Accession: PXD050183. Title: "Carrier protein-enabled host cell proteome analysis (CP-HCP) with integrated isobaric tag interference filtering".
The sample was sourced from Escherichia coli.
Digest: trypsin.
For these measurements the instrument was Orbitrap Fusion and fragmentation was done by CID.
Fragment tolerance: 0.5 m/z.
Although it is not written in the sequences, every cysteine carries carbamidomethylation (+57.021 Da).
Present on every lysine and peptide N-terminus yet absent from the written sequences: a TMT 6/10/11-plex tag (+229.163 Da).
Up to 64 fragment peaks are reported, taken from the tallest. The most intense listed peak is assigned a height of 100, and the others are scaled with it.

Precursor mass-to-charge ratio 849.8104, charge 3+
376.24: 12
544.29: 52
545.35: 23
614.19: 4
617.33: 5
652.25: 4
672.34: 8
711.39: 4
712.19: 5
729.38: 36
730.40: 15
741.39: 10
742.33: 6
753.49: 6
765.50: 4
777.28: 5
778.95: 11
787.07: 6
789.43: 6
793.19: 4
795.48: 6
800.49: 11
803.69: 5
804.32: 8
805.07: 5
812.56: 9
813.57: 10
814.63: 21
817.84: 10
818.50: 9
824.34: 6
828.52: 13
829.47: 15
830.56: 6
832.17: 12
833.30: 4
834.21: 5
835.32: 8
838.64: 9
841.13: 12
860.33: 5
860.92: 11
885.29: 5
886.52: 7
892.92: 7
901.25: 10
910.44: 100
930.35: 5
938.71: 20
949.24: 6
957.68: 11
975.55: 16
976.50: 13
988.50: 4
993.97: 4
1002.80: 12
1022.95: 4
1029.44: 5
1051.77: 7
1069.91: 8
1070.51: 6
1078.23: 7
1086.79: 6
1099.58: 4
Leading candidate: TPSIIAYTQDGETLVGQPAK [0.90]
Theoretical neutral mass: 2546.3998 Da; Precursor error: +3.8 ppm; Share of listed intensity explained: 52%; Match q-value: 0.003; From protein: Chaperone protein DnaK (dnaK, P0A6Z0); Residues: 36-55; Precursor neutral mass: 2546.409 Da; Termini: one end was not made by the enzyme; Stretches of unproven order: T1-I5, T8-E12, T13-L14, P18-A19
Annotated peaks:
376.24: 12 y1
544.29: 52 y3
545.35: 23 y3 iso1
614.19: 4 unknown
617.33: 5 unknown
652.25: 4 unknown
672.34: 8 y4 or y11(2+)
711.39: 4 y5-H2O
712.19: 5 unknown
729.38: 36 y5
730.40: 15 y5 iso1
741.39: 10 b5
742.33: 6 b5 iso1
753.49: 6 b12(2+)
765.50: 4 unknown
777.28: 5 unknown
778.95: 11 unknown
787.07: 6 y13(2+)
789.43: 6 unknown
793.19: 4 unknown
795.48: 6 unknown
800.49: 11 unknown
803.69: 5 unknown
804.32: 8 unknown
805.07: 5 unknown
812.56: 9 b6
813.57: 10 unknown
814.63: 21 unknown
817.84: 10 unknown
818.50: 9 unknown
824.34: 6 unknown
828.52: 13 y6
829.47: 15 unknown
830.56: 6 unknown
832.17: 12 unknown
833.30: 4 unknown
834.21: 5 unknown
835.32: 8 unknown
838.64: 9 unknown
841.13: 12 unknown
860.33: 5 unknown
860.92: 11 b14(2+)
885.29: 5 unknown
886.52: 7 unknown
892.92: 7 unknown
901.25: 10 unknown
910.44: 100 b15(2+)
930.35: 5 unknown
938.71: 20 b16(2+)
949.24: 6 unknown
957.68: 11 unknown
975.55: 16 b7
976.50: 13 unknown
988.50: 4 unknown
993.97: 4 unknown
1002.80: 12 b17(2+)
1022.95: 4 unknown
1029.44: 5 unknown
1051.77: 7 unknown
1069.91: 8 unknown
1070.51: 6 unknown
1078.23: 7 unknown
1086.79: 6 unknown
1099.58: 4 unknown